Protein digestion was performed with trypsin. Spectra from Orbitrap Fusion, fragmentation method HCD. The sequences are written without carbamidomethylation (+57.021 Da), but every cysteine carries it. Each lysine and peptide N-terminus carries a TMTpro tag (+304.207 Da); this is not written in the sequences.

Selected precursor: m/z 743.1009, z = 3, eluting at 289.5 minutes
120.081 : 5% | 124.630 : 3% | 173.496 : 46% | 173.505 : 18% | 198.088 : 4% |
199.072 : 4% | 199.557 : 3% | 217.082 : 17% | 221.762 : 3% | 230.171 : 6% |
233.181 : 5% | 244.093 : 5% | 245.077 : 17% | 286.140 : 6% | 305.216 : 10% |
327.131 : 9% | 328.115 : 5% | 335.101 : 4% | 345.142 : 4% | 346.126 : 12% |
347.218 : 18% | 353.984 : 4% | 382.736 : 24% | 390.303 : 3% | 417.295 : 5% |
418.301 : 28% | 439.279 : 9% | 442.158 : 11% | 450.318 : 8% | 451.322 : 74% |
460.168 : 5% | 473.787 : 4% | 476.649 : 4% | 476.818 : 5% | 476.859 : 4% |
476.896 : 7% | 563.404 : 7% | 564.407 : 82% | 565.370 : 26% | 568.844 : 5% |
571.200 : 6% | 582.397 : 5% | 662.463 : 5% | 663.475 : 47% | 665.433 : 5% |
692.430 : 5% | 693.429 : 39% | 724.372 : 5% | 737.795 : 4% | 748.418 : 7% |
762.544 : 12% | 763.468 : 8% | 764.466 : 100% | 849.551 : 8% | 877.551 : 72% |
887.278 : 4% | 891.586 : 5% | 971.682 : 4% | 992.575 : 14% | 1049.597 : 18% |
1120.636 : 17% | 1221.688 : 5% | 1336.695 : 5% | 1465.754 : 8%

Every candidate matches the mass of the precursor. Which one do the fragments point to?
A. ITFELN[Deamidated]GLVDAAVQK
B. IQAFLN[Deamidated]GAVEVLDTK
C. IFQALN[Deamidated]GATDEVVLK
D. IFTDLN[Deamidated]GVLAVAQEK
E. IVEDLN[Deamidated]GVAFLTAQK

C
Tally of matched b and y ions: 2 for A, 7 for B, 15 for C, 3 for D and 2 for E.

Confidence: near certain, 99%
Peak assignments: {"imm F": 120.08, "internal TD-H2O": 199.07, "internal TD": 217.08, "internal N[Deamidated]GA": 244.09, "internal DE": 245.08, "internal LN[Deamidated]G": 286.14, "cleaved tag": 305.22, "internal TDE-H2O": 328.12, "internal N[Deamidated]GAT": 345.14, "internal TDE": 346.13, "a(1)": 390.30, "b(1)": 418.30, "y(1)": 451.32, "y(2)": 564.41, "b(2)": 565.37, "y(3)": 663.48, "a(3)": 665.43, "b(3)": 693.43, "y(4)": 762.54, "b(4)": 764.47, "a(5)": 849.55, "b(5)": 877.55, "y(5)": 891.59, "b(6)": 992.58, "b(7)": 1049.60, "b(8)": 1120.64, "b(9)": 1221.69, "b(11)": 1465.75}